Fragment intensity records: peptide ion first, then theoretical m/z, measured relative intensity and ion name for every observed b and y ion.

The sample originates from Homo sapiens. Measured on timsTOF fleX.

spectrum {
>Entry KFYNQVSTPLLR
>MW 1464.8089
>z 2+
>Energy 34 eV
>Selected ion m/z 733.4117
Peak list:
288.20, 28 <y2>
498.34, 27 <y4>
599.39, 33 <y5>
681.34, 15 <b5>
686.42, 100 <y6>
780.40, 24 <b6>
785.49, 33 <y7>
913.55, 38 <y8>
968.48, 28 <b8>
1027.59, 7 <y9>
1190.65, 30 <y10>
1337.72, 11 <y11>
}

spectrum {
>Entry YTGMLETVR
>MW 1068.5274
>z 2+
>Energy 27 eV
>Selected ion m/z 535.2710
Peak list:
265.12, 77 <b2>
504.28, 49 <y4>
566.26, 42 <b5>
617.36, 60 <y5>
695.31, 34 <b6>
748.40, 25 <y6>
796.35, 36 <b7>
805.42, 100 <y7>
906.47, 49 <y8>
}

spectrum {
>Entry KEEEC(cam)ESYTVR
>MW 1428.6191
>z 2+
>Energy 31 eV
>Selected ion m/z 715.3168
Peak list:
516.23, 56 <b4>
625.33, 100 <y5>
914.40, 27 <y7>
1172.49, 83 <y9>
1301.53, 38 <y10>
}

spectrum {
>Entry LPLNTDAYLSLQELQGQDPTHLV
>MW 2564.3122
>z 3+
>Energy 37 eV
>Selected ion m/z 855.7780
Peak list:
438.27, 52 <b4>
469.28, 56 <y4>
497.75, 46 <y9^2>
554.29, 100 <y10^2>
566.33, 87 <y5>
618.81, 53 <y11^2>
654.35, 22 <b6>
681.36, 40 <y6>
682.84, 73 <y12^2>
725.38, 61 <b7>
782.90, 54 <y14^2>
809.42, 41 <y7>
866.44, 60 <y8>
888.45, 38 <b8>
956.49, 48 <y17^2>
994.50, 96 <y9>
1001.53, 11 <b9>
1088.56, 53 <b10>
1107.58, 78 <y10>
1168.08, 56 <b21^2>
1201.65, 53 <b11>
1236.62, 44 <y11>
1364.68, 81 <y12>
1458.75, 39 <b13>
1477.76, 23 <y13>
1564.80, 35 <y14>
}

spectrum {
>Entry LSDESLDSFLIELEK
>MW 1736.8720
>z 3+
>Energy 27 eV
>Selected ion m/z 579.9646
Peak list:
389.24, 44 <y3>
445.19, 33 <b4>
518.28, 75 <y4>
532.22, 35 <b5>
631.37, 100 <y5>
645.31, 26 <b6>
744.45, 34 <y6>
760.34, 13 <b7>
847.37, 5 <b8>
891.52, 46 <y7>
994.44, 16 <b9>
1093.58, 27 <y9>
1107.52, 6 <b10>
1349.65, 11 <b12>
}

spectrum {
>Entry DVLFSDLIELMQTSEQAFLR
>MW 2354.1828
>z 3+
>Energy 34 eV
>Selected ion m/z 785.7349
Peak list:
215.10, 89 <b2>
288.20, 51 <y2>
328.19, 40 <b3>
425.72, 38 <y7^2>
435.27, 56 <y3>
475.26, 49 <b4>
476.25, 65 <y8^2>
506.31, 64 <y4>
540.28, 64 <y9^2>
562.29, 42 <b5>
605.80, 38 <y10^2>
634.37, 34 <y5>
662.34, 55 <y11^2>
677.31, 40 <b6>
726.86, 32 <y12^2>
763.41, 69 <y6>
783.40, 51 <y13^2>
790.40, 53 <b7>
850.44, 76 <y7>
903.48, 40 <b8>
940.97, 55 <y16^2>
951.49, 32 <y8>
1014.51, 33 <y17^2>
1032.52, 80 <b9>
1071.05, 49 <y18^2>
1079.55, 100 <y9>
1145.61, 38 <b10>
1210.59, 36 <y10>
1276.65, 6 <b11>
1323.67, 19 <y11>
1452.72, 21 <y12>
1505.76, 66 <b13>
}

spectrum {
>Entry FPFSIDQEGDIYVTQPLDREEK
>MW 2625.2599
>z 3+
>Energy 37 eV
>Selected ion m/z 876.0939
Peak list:
479.23, 68 <b4>
561.30, 41 <y4>
592.31, 21 <b5>
607.82, 100 <y10^2>
707.34, 89 <b6>
831.92, 94 <y14^2>
886.46, 66 <y7>
896.44, 61 <y15^2>
964.44, 30 <b8>
1017.98, 56 <y17^2>
1074.53, 22 <y18^2>
1115.57, 20 <y9>
1118.04, 72 <y19^2>
1136.49, 24 <b10>
1176.06, 94 <b20^2>
1191.58, 8 <y20^2>
}

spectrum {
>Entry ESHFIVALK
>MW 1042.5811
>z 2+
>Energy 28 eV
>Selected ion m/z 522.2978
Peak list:
331.23, 100 <y3>
430.30, 79 <y4>
501.21, 74 <b4>
543.39, 69 <y5>
614.29, 88 <b5>
713.36, 71 <b6>
}

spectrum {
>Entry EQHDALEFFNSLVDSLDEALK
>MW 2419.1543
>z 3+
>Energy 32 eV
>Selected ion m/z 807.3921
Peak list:
331.23, 45 <y3>
551.80, 60 <y10^2>
559.25, 50 <b9^2>
575.30, 58 <y5>
581.23, 45 <b5>
616.27, 100 <b10^2>
659.79, 43 <b11^2>
688.39, 30 <y6>
694.32, 44 <b6>
716.33, 44 <b12^2>
765.86, 75 <b13^2>
775.42, 15 <y7>
823.36, 48 <b7>
823.38, 56 <b14^2>
863.93, 35 <y15^2>
866.89, 72 <b15^2>
890.45, 59 <y8>
970.43, 36 <b8>
989.51, 66 <y9>
1080.99, 58 <b19^2>
1102.60, 14 <y10>
1117.49, 29 <b9>
1137.53, 34 <b20^2>
1189.63, 14 <y11>
1231.54, 6 <b10>
1303.67, 12 <y12>
1431.65, 8 <b12>
1450.74, 15 <y13>
}

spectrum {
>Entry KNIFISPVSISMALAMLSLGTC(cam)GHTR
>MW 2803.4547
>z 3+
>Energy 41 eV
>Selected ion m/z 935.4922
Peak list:
276.17, 44 <y2>
356.23, 38 <b3>
394.68, 59 <y7^2>
413.23, 33 <y3>
451.22, 69 <y8^2>
470.25, 50 <y4>
503.30, 28 <b4>
551.28, 65 <y10^2>
593.85, 40 <b11^2>
616.38, 56 <b5>
616.80, 36 <y11^2>
630.28, 45 <y5>
652.32, 85 <y12^2>
659.37, 39 <b12^2>
694.88, 33 <b13^2>
703.41, 28 <b6>
708.86, 92 <y13^2>
731.33, 65 <y6>
751.43, 57 <b14^2>
786.94, 18 <b15^2>
788.35, 100 <y7>
852.46, 29 <b16^2>
853.41, 32 <y16^2>
899.53, 30 <b8>
901.43, 74 <y8>
909.01, 33 <b17^2>
986.57, 45 <b9>
988.46, 38 <y9>
1037.58, 27 <b20^2>
1051.53, 28 <y20^2>
1095.05, 65 <y21^2>
1099.65, 36 <b10>
1101.55, 28 <y10>
1151.59, 25 <y22^2>
1186.68, 19 <b11>
1225.12, 30 <y23^2>
1232.59, 20 <y11>
1303.62, 38 <y12>
1315.68, 21 <b25^2>
1338.69, 50 <y25^2>
1416.71, 18 <y13>
}

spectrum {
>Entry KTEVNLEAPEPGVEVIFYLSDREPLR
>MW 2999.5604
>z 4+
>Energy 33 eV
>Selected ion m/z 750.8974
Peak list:
343.20, 33 <b6^2>
407.72, 59 <b7^2>
443.24, 39 <b8^2>
458.26, 64 <b4>
491.76, 33 <b9^2>
556.29, 32 <b10^2>
572.30, 39 <b5>
604.81, 38 <b11^2>
633.32, 23 <b12^2>
648.34, 46 <y10^2>
685.39, 29 <b6>
704.88, 36 <y11^2>
814.43, 52 <b7>
818.94, 27 <y13^2>
868.47, 37 <y14^2>
885.47, 100 <b8>
896.98, 47 <y15^2>
945.51, 86 <y16^2>
1010.03, 36 <y17^2>
1058.56, 79 <y18^2>
1094.08, 33 <y19^2>
1111.56, 23 <b10>
1265.64, 26 <b12>
}

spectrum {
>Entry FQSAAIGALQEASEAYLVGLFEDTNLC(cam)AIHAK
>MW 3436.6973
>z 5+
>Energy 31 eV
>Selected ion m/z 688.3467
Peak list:
276.13, 22 <b2>
350.18, 23 <y6^2>
355.21, 20 <y3>
363.17, 28 <b3>
434.20, 18 <b4>
468.29, 21 <y4>
505.24, 19 <b5>
539.33, 17 <y5>
571.78, 48 <y10^2>
618.32, 75 <b6>
636.31, 64 <y11^2>
675.35, 29 <b7>
699.36, 19 <y6>
709.84, 65 <y12^2>
746.38, 73 <b8>
766.38, 20 <y13^2>
794.89, 100 <y14^2>
812.44, 41 <y7>
844.43, 93 <y15^2>
859.47, 61 <b9>
900.97, 59 <y16^2>
926.49, 18 <y8>
982.50, 28 <y17^2>
987.53, 20 <b10>
1018.02, 25 <y18^2>
1027.54, 24 <y9>
1082.54, 35 <y19^2>
1116.57, 10 <b11>
1126.06, 23 <y20^2>
1142.56, 27 <y10>
1161.58, 21 <y21^2>
1187.61, 15 <b12>
1271.60, 18 <y11>
1418.67, 8 <y12>
1474.72, 9 <b15>
1588.78, 8 <y14>
1637.78, 17 <b16>
}

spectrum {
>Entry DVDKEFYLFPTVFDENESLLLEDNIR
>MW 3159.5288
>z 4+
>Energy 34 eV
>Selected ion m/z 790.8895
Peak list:
402.25, 30 <y3>
436.75, 73 <y7^2>
493.29, 35 <y8^2>
505.75, 37 <b8^2>
517.27, 56 <y4>
536.80, 72 <y9^2>
579.28, 53 <b9^2>
587.27, 55 <b5>
627.81, 56 <b10^2>
646.32, 100 <y5>
678.33, 33 <b11^2>
734.34, 39 <b6>
759.40, 87 <y6>
853.92, 38 <y14^2>
872.48, 57 <y7>
897.40, 14 <b7>
903.45, 37 <y15^2>
953.97, 15 <y16^2>
985.57, 49 <y8>
1002.50, 37 <y17^2>
1010.48, 73 <b8>
1044.98, 42 <b17^2>
1072.60, 27 <y9>
1076.03, 34 <y18^2>
1088.49, 51 <b18^2>
1157.55, 16 <b9>
1355.65, 12 <b11>
}

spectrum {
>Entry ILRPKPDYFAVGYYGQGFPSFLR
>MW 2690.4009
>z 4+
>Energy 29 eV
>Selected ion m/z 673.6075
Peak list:
310.18, 67 <y5^2>
565.82, 72 <b9^2>
601.34, 100 <b10^2>
619.36, 44 <y5>
650.87, 60 <b11^2>
823.45, 48 <y7>
842.45, 47 <b14^2>
963.50, 42 <b17^2>
1300.74, 21 <b11>
}